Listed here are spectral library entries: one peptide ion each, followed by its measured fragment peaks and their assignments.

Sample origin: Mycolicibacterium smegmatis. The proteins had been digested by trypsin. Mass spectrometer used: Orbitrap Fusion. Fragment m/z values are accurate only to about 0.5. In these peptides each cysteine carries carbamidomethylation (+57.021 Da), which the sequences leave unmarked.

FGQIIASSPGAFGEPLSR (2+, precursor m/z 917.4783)
129.2	38	?
136.0	35	?
155.0	23	?
157.1	24	y(1)-H2O
159.1	36	?
171.1	23	?
175.1	59	y(1)
199.1	35	?
201.1	34	?
217.0	48	?
272.2	24	?
284.2	23	?
288.1	37	?
299.1	25	?
329.2	24	?
333.2	84	b(3)
373.1	32	?
401.2	28	?
426.4	26	?
472.2	62	y(4)
515.7	37	y(10)++
518.3	25	?
641.9	24	?
674.4	63	?
809.6	28	?
895.6	33	?
933.3	49	?
947.5	29	?
989.6	50	?
1030.5	100	y(10)
1031.6	23	y(10) isotope
1046.6	29	?
1096.8	41	?
1117.6	25	y(11)
1132.2	48	?
1167.8	31	?
1204.6	55	y(12)
1275.6	64	y(13)
1276.7	32	y(13) isotope
1388.7	26	y(14)
Reliability: secure, 99%

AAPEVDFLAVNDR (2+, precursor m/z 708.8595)
129.2	22	?
136.2	32	?
141.1	18	?
159.1	21	?
169.1	30	?
175.1	48	y(1)
185.1	24	?
187.1	25	?
199.2	51	?
200.2	55	?
213.2	16	?
226.1	14	?
227.1	100	?
233.1	20	?
244.1	21	?
298.2	14	?
326.2	30	?
329.2	15	?
332.2	17	?
404.3	16	y(3)
441.3	39	?
489.3	14	?
503.3	20	y(4)
574.3	61	y(5)
579.4	23	?
588.2	17	?
637.8	15	y(11)++
658.3	23	?
687.4	49	y(6)
745.4	29	?
765.5	17	?
834.5	49	y(7)
949.5	71	y(8)
950.5	19	y(8) isotope
977.6	23	?
1021.6	17	?
1048.6	68	y(9)
1049.6	21	y(9) isotope
1177.6	38	y(10)
1189.7	16	?
Reliability: secure, 99%

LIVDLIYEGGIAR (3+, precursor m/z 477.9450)
136.1	100	imm(Y)
137.2	7	?
149.0	6	?
158.1	6	y(1)-NH3
175.2	20	y(1)
185.2	13	?
199.1	40	a(2)
200.2	7	?
221.1	11	?
223.2	14	?
227.2	33	b(2)
228.3	8	?
229.1	22	?
246.2	12	y(2)
265.1	9	?
293.1	9	?
295.2	8	?
297.1	12	?
299.2	8	?
328.2	25	?
342.2	25	y(3)-NH3
355.1	20	?
371.1	12	?
396.2	7	?
413.3	7	a(4)
416.2	18	y(4)
441.2	39	b(4)
442.2	13	b(4) isotope
455.3	14	y(5)-H2O
456.2	7	?
473.2	89	y(5)
474.3	16	y(5) isotope
509.3	10	?
526.3	14	?
554.3	14	b(5)
584.3	14	y(6)-H2O
602.3	48	y(6)
603.3	15	?
765.4	43	y(7)
766.3	16	y(7) isotope
Reliability: secure, 99%